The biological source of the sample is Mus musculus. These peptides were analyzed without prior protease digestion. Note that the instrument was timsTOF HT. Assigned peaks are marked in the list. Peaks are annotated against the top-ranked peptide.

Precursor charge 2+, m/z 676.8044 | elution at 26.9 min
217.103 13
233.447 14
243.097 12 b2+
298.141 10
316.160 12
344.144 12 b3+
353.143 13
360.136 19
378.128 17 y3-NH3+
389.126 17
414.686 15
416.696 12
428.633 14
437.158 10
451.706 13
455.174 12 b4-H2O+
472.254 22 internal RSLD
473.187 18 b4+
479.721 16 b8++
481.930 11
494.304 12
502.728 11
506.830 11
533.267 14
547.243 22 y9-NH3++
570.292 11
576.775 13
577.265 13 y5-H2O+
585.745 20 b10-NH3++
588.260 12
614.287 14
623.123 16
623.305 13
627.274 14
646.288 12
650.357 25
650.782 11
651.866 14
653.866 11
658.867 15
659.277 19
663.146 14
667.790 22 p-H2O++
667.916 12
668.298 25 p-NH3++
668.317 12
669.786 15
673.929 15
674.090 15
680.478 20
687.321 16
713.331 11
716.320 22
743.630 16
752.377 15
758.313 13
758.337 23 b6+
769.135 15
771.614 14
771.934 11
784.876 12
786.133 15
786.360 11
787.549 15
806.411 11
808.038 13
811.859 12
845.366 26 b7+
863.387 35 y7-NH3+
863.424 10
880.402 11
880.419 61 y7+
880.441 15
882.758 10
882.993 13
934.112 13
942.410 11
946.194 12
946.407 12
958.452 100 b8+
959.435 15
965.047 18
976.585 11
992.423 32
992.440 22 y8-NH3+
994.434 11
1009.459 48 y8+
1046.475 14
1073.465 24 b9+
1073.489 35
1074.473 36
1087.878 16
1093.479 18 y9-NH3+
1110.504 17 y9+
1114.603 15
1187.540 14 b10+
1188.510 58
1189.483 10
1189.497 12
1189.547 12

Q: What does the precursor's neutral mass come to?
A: A neutral mass of 1351.594 Da follows from (m/z − 1.00728) × 2.

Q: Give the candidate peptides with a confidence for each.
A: (ac)-AETEERSLDNF
Confidence: very strong, 99%

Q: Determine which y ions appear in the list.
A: y7, y8 and y9.

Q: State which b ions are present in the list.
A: b2, b3, b4, b6, b7, b8, b9 and b10.